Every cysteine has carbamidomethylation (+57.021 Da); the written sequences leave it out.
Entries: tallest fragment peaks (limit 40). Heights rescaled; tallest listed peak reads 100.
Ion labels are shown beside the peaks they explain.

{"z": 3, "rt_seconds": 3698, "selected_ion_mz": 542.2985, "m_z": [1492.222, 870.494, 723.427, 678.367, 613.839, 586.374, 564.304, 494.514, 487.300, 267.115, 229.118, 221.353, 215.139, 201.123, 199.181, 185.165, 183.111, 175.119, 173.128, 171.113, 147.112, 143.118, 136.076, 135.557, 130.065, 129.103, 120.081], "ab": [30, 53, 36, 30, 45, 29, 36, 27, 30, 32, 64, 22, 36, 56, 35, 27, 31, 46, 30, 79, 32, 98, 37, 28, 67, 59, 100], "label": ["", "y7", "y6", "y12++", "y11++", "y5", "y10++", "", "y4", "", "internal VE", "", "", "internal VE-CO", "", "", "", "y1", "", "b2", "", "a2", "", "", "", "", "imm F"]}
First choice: GLVEVDAAFHVQIAR (99%)
Modifications: none
Error: +0.2 ppm
Matched intensity: 59%
Cleavages seen: 9 of 14
Source protein: Uncharacterized protein (ASPBRDRAFT_129606, A0A1L9UDM2)
Precursor neutral mass: 1623.874 Da
Order not fixed by the main ion series: G1-L2, D6-A8, Q12-A14

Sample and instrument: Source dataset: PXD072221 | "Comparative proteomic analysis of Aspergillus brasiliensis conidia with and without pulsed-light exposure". This one is from Aspergillus brasiliensis CBS 101740. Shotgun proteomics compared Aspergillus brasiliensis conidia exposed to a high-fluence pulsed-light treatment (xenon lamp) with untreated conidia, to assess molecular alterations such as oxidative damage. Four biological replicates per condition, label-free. Recorded for this sample: strain: CBS 101740; material: conidia; treatment: untreated control; dose: 0 J/cm2. Protease used: trypsin. Mass spectrometer: Q Exactive HF.